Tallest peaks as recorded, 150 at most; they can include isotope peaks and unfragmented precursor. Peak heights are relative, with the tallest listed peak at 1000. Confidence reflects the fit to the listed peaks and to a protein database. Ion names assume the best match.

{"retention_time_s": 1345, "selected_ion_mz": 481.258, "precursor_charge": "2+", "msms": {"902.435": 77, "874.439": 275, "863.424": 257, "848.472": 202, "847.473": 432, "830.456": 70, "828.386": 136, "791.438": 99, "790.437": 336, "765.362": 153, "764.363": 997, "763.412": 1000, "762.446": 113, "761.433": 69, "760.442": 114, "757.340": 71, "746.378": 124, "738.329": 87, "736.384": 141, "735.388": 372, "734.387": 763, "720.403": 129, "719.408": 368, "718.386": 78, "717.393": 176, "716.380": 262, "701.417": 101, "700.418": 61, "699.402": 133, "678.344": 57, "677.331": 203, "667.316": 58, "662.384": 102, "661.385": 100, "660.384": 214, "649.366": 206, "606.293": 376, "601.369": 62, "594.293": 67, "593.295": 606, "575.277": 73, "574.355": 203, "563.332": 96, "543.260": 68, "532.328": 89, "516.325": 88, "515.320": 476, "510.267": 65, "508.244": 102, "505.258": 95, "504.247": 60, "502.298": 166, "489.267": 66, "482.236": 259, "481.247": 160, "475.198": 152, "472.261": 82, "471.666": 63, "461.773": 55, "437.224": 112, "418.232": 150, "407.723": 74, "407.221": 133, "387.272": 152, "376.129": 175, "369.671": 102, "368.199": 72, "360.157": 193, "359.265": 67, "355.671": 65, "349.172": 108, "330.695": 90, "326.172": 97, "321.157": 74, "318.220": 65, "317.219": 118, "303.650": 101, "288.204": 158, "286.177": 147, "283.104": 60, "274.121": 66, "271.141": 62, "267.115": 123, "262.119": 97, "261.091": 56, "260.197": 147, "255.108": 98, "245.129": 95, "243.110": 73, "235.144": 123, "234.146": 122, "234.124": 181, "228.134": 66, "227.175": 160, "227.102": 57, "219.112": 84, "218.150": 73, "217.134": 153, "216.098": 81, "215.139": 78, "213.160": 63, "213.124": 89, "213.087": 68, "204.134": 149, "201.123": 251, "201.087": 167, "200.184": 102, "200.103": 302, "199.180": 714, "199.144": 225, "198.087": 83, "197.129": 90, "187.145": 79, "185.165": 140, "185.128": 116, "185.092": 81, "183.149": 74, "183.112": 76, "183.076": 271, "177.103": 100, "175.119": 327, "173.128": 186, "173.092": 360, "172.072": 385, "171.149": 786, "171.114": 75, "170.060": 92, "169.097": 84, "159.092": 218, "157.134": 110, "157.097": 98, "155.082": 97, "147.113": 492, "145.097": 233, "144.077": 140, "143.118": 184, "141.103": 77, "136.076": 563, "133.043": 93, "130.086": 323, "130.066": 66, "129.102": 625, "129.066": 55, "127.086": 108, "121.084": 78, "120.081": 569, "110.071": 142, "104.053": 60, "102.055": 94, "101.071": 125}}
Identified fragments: 147.113 (y1 +K), 260.197 (y2 +L), 317.219 (y3 +G), 515.320 (y5 +PT), 662.384 (y6 +F), 719.408 (y7 +G), 790.437 (y8 +A), 847.473 (y9 +G), 172.072 (b2 +[Carbamidomethyl]-GG), 243.110 (b3 +A), 129.102 (y1-H2O), 130.086 (y1-NH3), 144.077 (a2), 472.261 (parent-H2O^2), 120.081 (F immonium), 121.084 (F immonium 13C), 516.325 (y5 13C), 791.438 (y8 13C), 848.472 (y9 13C)
Peptide: [Carbamidomethyl]-GGAGFPTGLK
Posterior probability: 85%
Alternative assignments: n/a
Mods: carbamidomethylation on the N-terminus | Molecular formula: C43H68N12O13 | Calculated monoisotopic mass: 960.5029 Da | Intensity explained: 20% | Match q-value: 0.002 | Order taken from the database: P6-T7

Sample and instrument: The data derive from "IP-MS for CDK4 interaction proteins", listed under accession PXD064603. This sample is of Homo sapiens origin. Sample conditions: strain: HEK-293T; material: cells; genotype: Flag empty vector; treatment: anti-Flag immunoprecipitation; time: 48 h after transfection; extract: Flag M2-agarose pull-down, SDS-PAGE. Digestion protease: trypsin. The instrument in this experiment was Orbitrap Fusion Lumos; ions were fragmented by HCD.